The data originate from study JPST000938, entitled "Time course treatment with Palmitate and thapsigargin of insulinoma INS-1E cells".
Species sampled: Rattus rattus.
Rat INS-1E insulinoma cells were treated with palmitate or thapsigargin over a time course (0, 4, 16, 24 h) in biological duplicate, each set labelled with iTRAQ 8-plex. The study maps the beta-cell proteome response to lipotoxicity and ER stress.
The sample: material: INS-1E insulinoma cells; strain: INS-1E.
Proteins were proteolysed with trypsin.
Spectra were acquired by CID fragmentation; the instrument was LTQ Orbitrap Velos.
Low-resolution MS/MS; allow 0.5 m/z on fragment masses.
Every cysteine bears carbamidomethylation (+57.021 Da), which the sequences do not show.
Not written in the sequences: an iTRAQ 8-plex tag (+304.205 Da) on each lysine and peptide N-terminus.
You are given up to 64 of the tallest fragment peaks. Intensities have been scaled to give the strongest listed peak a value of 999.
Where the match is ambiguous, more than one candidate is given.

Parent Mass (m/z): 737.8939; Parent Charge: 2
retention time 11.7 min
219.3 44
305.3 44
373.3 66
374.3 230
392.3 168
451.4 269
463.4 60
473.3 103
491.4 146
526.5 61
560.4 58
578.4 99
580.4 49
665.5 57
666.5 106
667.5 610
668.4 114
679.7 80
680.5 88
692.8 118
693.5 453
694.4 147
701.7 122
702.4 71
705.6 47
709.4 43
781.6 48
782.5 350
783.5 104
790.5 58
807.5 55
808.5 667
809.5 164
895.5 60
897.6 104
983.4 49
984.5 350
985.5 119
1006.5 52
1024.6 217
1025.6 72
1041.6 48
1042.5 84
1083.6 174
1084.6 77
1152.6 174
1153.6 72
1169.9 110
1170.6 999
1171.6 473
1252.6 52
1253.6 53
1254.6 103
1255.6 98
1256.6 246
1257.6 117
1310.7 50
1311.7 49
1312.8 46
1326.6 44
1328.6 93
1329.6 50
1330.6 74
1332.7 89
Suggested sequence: SVSDDSEK (prob. 0.99)
Elemental formula: C47[13C]14H103N15[15N]2O24 | Neutral mass: 1473.773 Da
Marked peaks: 451.4 is y1 | 580.4 is y2 | 667.5 is y3 | 782.5 is y4 | 897.6 is y5 | 984.5 is y6 | 1083.6 is y7 | 392.3 is b1 | 491.4 is b2 | 578.4 is b3 | 693.5 is b4 | 808.5 is b5 | 895.5 is b6 | 1024.6 is b7 | 473.3 is b2-H2O | 560.4 is b3-H2O | 790.5 is b5-H2O | 1006.5 is b7-H2O | 463.4 is a2 | 665.5 is a4 | 668.4 is y3 isotope | 694.4 is b4 isotope | 783.5 is y4 isotope | 809.5 is b5 isotope | 985.5 is y6 isotope | 1025.6 is b7 isotope | 1084.6 is y7 isotope